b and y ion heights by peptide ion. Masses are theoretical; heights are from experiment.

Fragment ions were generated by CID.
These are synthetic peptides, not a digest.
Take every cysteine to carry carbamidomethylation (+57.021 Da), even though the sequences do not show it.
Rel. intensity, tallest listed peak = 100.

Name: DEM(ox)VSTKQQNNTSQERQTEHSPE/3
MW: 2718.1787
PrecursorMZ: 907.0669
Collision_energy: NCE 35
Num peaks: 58
332.1452 7 y3
350.1508 1 y6^2
392.1122 9 b3
404.1813 1 b7^2
414.1801 1 y7^2
468.2106 1 b8^2
469.2041 4 y4
491.1806 3 b4
492.2307 2 y8^2
532.2399 1 b9^2
556.7520 1 y9^2
578.2126 2 b5
589.2614 1 b10^2
598.2467 1 y5
620.7812 1 y10^2
646.2828 1 b11^2
664.2973 2 y11^2
679.2603 1 b6
696.8066 1 b12^2
699.2944 1 y6
714.8211 5 y12^2
740.3226 1 b13^2
771.8426 4 y13^2
807.3553 1 b7
827.3530 4 y7
828.8641 5 y14^2
868.8732 39 b15^2
892.8934 2 y15^2
935.4139 3 b8
946.9238 3 b16^2
956.9226 8 y16^2
983.4541 3 y8
1010.9531 3 b17^2
1020.9701 13 y17^2
1061.4769 4 b18^2
1063.4724 5 b9
1071.4939 14 y18^2
1112.4967 3 y9
1115.0100 40 y19^2
1125.9982 28 b19^2
1164.5442 14 y20^2
1177.5154 3 b10
1194.5277 42 b20^2
1238.0437 100 b21^2
1238.0619 100 y21^2
1240.5553 3 y10
1291.5583 1 b11
1327.5873 2 y11
1392.6060 1 b12
1428.6350 2 y12
1479.6381 1 b13
1542.6779 1 y13
1607.6965 1 b14
1656.7208 1 y14
1736.7391 1 b15
1784.7794 1 y15
1892.8403 1 b16
1912.8380 1 y16

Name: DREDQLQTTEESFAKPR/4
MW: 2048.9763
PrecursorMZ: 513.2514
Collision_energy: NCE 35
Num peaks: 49
157.7728 1 y4^3
175.1190 1 y1
201.0926 2 b3^2
235.8063 1 y6^3
236.1555 1 y4^2
258.6061 1 b4^2
272.1353 3 b2
272.1717 3 y2
278.8205 1 y7^3
309.6897 1 y5^2
322.6353 11 b5^2
353.2057 7 y6^2
379.1774 42 b6^2
389.1998 8 y10^3
400.2667 3 y3
401.1779 3 b3
417.7271 4 y7^2
431.8860 17 y11^3
443.2067 40 b7^2
469.5807 19 y12^3
471.3038 6 y4
482.2484 13 y8^2
493.7305 26 b8^2
516.2049 2 b4
532.7722 23 y9^2
550.6092 2 y14^3
583.2960 100 y10^2
593.6112 2 b15^3
593.6234 2 y15^3
608.7756 11 b10^2
618.3722 3 y5
625.9622 2 b16^3
644.2634 40 b5
645.6570 15 y16^3
647.3253 74 y11^2
673.2969 2 b11^2
703.8674 10 y12^2
705.4042 11 y6
757.3475 13 b6
825.4101 1 y14^2
825.8657 1 b14^2
885.4061 3 b7
889.9132 1 b15^2
889.9314 1 y15^2
938.4396 1 b16^2
963.4894 1 y8
986.4537 1 b8
1064.5371 1 y9
1293.6433 1 y11

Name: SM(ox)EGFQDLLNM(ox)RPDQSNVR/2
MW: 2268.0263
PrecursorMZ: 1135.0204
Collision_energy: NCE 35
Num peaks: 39
364.1173 1 b3
388.2303 1 y3
421.1388 1 b4
475.2623 4 y4
568.2072 2 b5
603.3209 100 y5
673.3357 1 y11^2
696.2657 1 b6
718.3478 1 y6
729.8777 67 y12^2
776.3502 1 b13^2
787.3912 4 y13^2
811.2927 9 b7
815.4006 15 y7
851.4205 1 y14^2
897.8929 1 b15^2
924.3768 1 b8
924.9547 1 y15^2
941.4089 1 b16^2
953.4655 39 y16^2
971.5017 7 y8
998.4304 1 b17^2
1017.9867 12 y17^2
1037.4608 3 b9
1091.5044 5 y18^2
1118.5371 4 y9
1151.5038 3 b10
1232.5801 2 y10
1298.5392 1 b11
1345.6641 1 y11
1454.6403 4 b12
1458.7482 15 y12
1551.6930 1 b13
1573.7751 1 y13
1666.7200 38 b14
1794.7786 1 b15
1848.9021 1 y15
1881.8105 1 b16
1995.8535 1 b17

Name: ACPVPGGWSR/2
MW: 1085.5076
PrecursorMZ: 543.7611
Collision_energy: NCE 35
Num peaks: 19
175.1190 1 y1
232.0750 25 b2
262.1510 1 y2
329.1278 1 b3
330.1666 2 y6^2
379.7008 1 y7^2
428.1962 50 b4
428.2272 50 y8^2
505.2518 1 y4
508.2426 3 y9^2
525.2490 8 b5
562.2732 1 y5
582.2704 1 b6
639.2919 1 b7
659.3260 34 y6
758.3944 1 y7
825.3712 1 b8
855.4471 100 y8
912.4033 1 b9

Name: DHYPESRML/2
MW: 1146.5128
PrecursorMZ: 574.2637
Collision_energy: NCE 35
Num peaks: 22
253.0931 35 b2
257.1082 1 b4^2
263.1424 1 y2
318.1627 1 y5^2
365.1456 1 b6^2
366.6891 1 y6^2
416.1565 65 b3
419.2435 1 y3
443.1961 6 b7^2
448.2207 5 y7^2
506.2755 9 y4
508.7164 13 b8^2
513.2092 1 b4
516.7502 13 y8^2
635.3181 1 y5
642.2518 3 b5
729.2839 1 b6
732.3709 100 y6
885.3849 1 b7
895.4342 34 y7
1016.4254 1 b8
1032.4932 1 y8

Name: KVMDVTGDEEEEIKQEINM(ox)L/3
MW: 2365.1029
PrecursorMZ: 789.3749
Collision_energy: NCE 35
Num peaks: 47
228.1707 1 b2
279.1373 3 y2
287.1569 1 b5^2
337.6807 1 b6^2
359.2112 2 b3
366.1915 1 b7^2
393.1802 12 y3
446.2339 1 y7^2
474.2381 2 b4
488.2262 1 b9^2
502.7759 1 y8^2
506.2643 4 y4
552.7475 1 b10^2
567.2972 2 y9^2
573.3065 3 b5
617.2688 4 b11^2
631.8185 2 y10^2
635.3069 2 y5
674.3542 3 b6
681.7901 6 b12^2
731.3756 6 b7
738.3322 13 b13^2
760.8611 5 y12^2
763.3655 7 y6
802.3796 2 b14^2
818.3746 2 y13^2
846.4026 2 b8
866.4089 11 b15^2
891.4604 10 y7
897.4091 5 y15^2
930.9302 37 b16^2
946.9433 3 y16^2
975.4452 2 b9
987.4722 100 b17^2
1004.4568 5 y17^2
1004.5445 5 y8
1044.4937 40 b18^2
1104.4878 2 b10
1118.0114 25 b19^2
1133.5870 1 y9
1233.5304 2 b11
1262.6296 1 y10
1362.5730 3 b12
1391.6722 1 y11
1475.6570 4 b13
1635.7418 1 y13
1860.8531 1 b16

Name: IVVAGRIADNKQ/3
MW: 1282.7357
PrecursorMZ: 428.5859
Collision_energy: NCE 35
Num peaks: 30
138.0893 1 y2^2
147.0764 1 y1
195.1108 1 y3^2
213.1598 11 b2
275.1714 1 y2
288.1428 1 y5^2
298.6976 1 b6^2
312.2282 2 b3
344.6848 1 y6^2
355.2396 1 b7^2
383.2653 1 b4
389.2143 1 y3
390.7581 1 b8^2
422.7354 1 y7^2
440.2867 1 b5
448.2716 1 b9^2
451.2462 4 y8^2
486.7647 7 y9^2
504.2412 1 y4
505.2931 1 b10^2
536.2989 100 y10^2
569.3406 1 b11^2
575.2784 1 y5
585.8331 4 y11^2
596.3879 1 b6
688.3624 1 y6
709.4719 1 b7
780.5090 1 b8
895.5359 1 b9
1009.5789 1 b10

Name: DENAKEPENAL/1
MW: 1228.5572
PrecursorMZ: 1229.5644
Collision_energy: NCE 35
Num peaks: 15
359.1198 2 b3
430.1569 14 b4
446.2245 1 y4
543.2773 14 y5
558.2518 9 b5
672.3199 7 y6
687.2944 100 b6
784.3472 2 b7
800.4149 15 y7
871.4520 7 y8
913.3898 11 b8
985.4949 12 y9
1027.4327 11 b9
1098.4698 30 b10
1114.5375 22 y10

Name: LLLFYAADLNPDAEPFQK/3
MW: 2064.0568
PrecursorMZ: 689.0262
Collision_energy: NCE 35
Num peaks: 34
227.1754 10 b2
260.1499 2 y4^2
275.1714 3 y2
340.2595 14 b3
360.1898 5 y6^2
422.2398 3 y3
466.2296 100 y8^2
487.3279 17 b4
519.2925 34 y4
523.2511 26 y9^2
637.3066 41 y11^2
648.3351 31 y5
650.3912 30 b5
708.3437 12 y13^2
719.3723 17 y6
721.4283 19 b6
789.8754 16 y14^2
792.4655 28 b7
834.3992 9 y7
863.4096 26 y15^2
907.4924 18 b8
919.9516 20 y16^2
931.4520 58 y8
976.4937 10 y17^2
1020.5764 15 b9
1045.4949 10 y9
1134.6194 50 b10
1158.5790 2 y10
1231.6721 5 b11
1273.6060 1 y11
1344.6431 1 y12
1346.6991 1 b12
1415.6802 1 y13
1546.7788 2 b14

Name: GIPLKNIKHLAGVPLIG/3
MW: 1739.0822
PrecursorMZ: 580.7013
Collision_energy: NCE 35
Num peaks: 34
171.1128 1 b2
189.1234 2 y2
255.1759 1 b5^2
268.1656 1 b3
302.2074 1 y3
312.1974 1 b6^2
368.7394 1 b7^2
381.2496 1 b4
399.2602 4 y4
432.7869 1 b8^2
498.3286 1 y5
501.3164 1 b9^2
502.8162 1 y10^2
509.3446 2 b5
559.3582 1 y11^2
593.3770 1 b11^2
616.3797 1 y12^2
621.8877 1 b12^2
623.3875 1 b6
626.3872 1 y7
671.4219 9 b13^2
680.4272 1 y13^2
719.9483 1 b14^2
736.4716 1 b7
739.4713 1 y8
776.4903 100 b15^2
785.4956 5 y15^2
833.0323 1 b16^2
864.5665 1 b8
876.5302 1 y9
1001.6255 1 b9
1004.6251 1 y10
1185.7466 1 b11
1242.7681 1 b12

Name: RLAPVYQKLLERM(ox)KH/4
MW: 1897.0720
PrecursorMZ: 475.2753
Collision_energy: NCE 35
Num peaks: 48
156.0768 29 y1
171.1184 1 b3^2
196.4409 1 y4^3
216.1072 1 y3^2
219.6448 4 b4^2
239.4551 1 y5^3
269.1790 1 b5^2
270.1924 1 b2
277.1498 1 y6^3
284.1717 1 y2
294.1577 2 y4^2
341.2296 24 b3
350.7107 2 b6^2
357.5428 1 y8^3
358.6790 1 y5^2
394.9168 6 b10^3
414.7400 2 b7^2
415.2211 2 y6^2
431.2071 1 y3
438.2823 2 b4
454.5835 18 y10^3
478.7874 1 b8^2
487.6063 1 y11^3
489.9647 2 b12^3
519.9572 2 y12^3
535.3295 4 b9^2
535.8106 26 y8^2
537.3508 41 b5
543.6362 1 y13^3
581.3309 100 y14^3
581.6748 100 b14^3
591.8715 7 b10^2
599.8399 14 y9^2
656.3928 2 b11^2
681.3715 24 y10^2
700.4141 9 b6
716.3508 1 y5
730.9058 2 y11^2
734.4434 2 b12^2
779.4321 1 y12^2
814.9507 1 y13^2
828.4727 9 b7
829.4349 5 y6
871.4927 1 y14^2
872.0085 1 b14^2
942.5189 1 y7
956.5676 2 b8
1070.6139 1 y8

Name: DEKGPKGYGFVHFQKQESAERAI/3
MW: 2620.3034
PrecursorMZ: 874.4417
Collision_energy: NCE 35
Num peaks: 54
245.0768 1 b2
264.1266 1 b5^2
280.1635 1 y5^2
328.1741 1 b6^2
356.6848 2 b7^2
359.2401 20 y3
373.1718 6 b3
388.2009 1 y7^2
430.1932 17 b4
438.2165 1 b8^2
452.2302 1 y8^2
488.2827 9 y4
516.2776 6 y9^2
527.2460 2 b5
540.2615 3 b10^2
559.3198 15 y5
580.3069 5 y10^2
646.3519 71 y6
653.8411 16 y11^2
655.3409 22 b6
658.3251 47 b12^2
712.3624 6 b7
722.3706 75 y12^2
731.8593 54 b13^2
775.3945 62 y7
795.8886 32 b14^2
845.4390 7 y14^2
859.9361 20 b15^2
873.9497 1 y15^2
875.4258 1 b8
903.4531 100 y8
932.4472 10 b9
955.4814 24 y16^2
1031.5480 92 y9
1048.0397 7 y18^2
1067.5212 11 b19^2
1079.5156 11 b10
1159.6066 62 y10
1178.5841 42 b11
1189.1243 9 y21^2
1210.0931 1 b21^2
1245.6117 1 b22^2
1253.6455 1 y22^2
1306.6750 49 y11
1315.6429 22 b12
1443.7339 14 y12
1462.7114 6 b13
1542.8024 2 y13
1590.7699 2 b14
1689.8707 1 y14
1718.8649 1 b15
1746.8922 1 y15
1909.9556 1 y16
1966.9769 1 y17

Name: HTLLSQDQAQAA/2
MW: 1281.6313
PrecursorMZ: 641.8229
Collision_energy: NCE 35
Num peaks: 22
239.1139 1 b2
289.1506 2 y3
352.1979 1 b3
360.1878 2 y4
398.2034 1 b7^2
462.2327 1 b8^2
465.2820 13 b4
488.2463 3 y5
497.7513 10 b9^2
552.3140 8 b5
561.7805 29 b10^2
597.2991 100 b11^2
603.2733 3 y6
680.3726 5 b6
731.3318 1 y7
795.3995 2 b7
818.3639 9 y8
923.4581 8 b8
931.4479 1 y9
994.4952 7 b9
1044.5320 1 y10
1122.5538 9 b10